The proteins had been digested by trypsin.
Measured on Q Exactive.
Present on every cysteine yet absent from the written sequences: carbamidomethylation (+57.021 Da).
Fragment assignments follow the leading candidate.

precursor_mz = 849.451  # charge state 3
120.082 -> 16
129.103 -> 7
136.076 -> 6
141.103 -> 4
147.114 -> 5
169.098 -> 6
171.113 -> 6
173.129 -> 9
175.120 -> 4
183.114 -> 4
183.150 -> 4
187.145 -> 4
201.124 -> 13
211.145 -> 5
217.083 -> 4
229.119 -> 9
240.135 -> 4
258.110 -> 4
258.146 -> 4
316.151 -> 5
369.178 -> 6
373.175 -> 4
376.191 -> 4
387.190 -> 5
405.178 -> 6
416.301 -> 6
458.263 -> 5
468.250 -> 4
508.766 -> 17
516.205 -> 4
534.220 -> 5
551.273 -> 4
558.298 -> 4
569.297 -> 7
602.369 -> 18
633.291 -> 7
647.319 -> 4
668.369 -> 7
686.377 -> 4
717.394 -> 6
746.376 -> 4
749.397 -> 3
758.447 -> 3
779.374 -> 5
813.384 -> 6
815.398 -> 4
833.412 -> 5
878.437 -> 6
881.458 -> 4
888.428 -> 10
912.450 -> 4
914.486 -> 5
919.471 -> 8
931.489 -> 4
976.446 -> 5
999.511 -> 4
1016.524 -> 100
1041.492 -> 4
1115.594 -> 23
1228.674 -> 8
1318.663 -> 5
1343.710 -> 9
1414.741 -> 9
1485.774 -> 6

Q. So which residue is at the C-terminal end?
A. Lysine (K).

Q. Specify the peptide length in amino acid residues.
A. A total of 24 residues.

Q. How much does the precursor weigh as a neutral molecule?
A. Computed: 2545.331 Da. Method: (m/z − 1.00728) × 3.

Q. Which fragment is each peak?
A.
120.082	F immonium
129.103	y1-H2O
141.103	int. PA-CO
147.114	y1
169.098	int. PA
171.113	b2
173.129	int. VT-CO
183.114	int. VT-H2O
201.124	int. VT
217.083	int. SE
229.119	int. EV
240.135	b3-H2O
258.110	int. AAD
258.146	b3
316.151	int. SEV
369.178	b4-H2O
373.175	int. GSEV
376.191	int. VEF
387.190	b4
405.178	int. FAAD
416.301	y3
468.250	b5-H2O
508.766	y9(2+)
558.298	y10(2+)
569.297	b6-H2O
602.369	y5
668.369	b7-H2O
686.377	b7
717.394	y6
881.458	y16(2+)
914.486	b9
919.471	y8
999.511	y9-NH3
1016.524	y9
1115.594	y10
1228.674	y11
1318.663	b13
1343.710	y12
1414.741	y13
1485.774	y14

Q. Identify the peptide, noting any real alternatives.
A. LGSEVTVVEFAADIVPAMDGEIRK
Assignment confidence: 99%

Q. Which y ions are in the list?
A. y1, y3, y5, y6, y8, y9, y10, y11, y12, y13, y14 and y16.

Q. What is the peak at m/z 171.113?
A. m/z: 171.113 | Ion: b2 | Description: the first 2 residues (LG), charge 1+